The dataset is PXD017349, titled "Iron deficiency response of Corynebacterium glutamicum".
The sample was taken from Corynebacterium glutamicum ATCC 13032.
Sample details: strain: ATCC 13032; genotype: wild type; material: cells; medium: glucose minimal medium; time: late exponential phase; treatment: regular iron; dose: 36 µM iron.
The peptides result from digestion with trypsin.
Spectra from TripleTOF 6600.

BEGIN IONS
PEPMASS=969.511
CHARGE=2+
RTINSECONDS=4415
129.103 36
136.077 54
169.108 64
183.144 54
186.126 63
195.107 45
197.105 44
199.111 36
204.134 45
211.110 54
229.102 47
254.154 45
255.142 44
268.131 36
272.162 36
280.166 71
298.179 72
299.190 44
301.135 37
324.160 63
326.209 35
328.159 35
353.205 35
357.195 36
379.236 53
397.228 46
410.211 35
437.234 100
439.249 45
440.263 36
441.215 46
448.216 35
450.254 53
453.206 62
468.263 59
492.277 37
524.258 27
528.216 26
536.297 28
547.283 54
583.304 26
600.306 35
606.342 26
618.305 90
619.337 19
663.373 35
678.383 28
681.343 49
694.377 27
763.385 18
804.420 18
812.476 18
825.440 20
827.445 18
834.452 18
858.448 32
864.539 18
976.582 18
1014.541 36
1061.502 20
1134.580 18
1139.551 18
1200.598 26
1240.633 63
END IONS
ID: GTLNVNVPEPISVAVEDGK (0.90)
Mods: none; Matched intensity: 18%; Protein match: Large ribosomal subunit protein uL6 (rplF, Q8NSX7); Protein positions: 31-49; Precursor neutral mass: 1937.007 Da
Fragment assignments:
mz,ion
204.13,y2 +GK
618.31,y6
804.42,y8 +SV
1014.54,y10 +PI
1240.63,y12 +PE
272.16,b3 +GTL
129.10,y1-H2O
600.31,y6-H2O
450.25,y9-H2O^2+
254.15,b3-H2O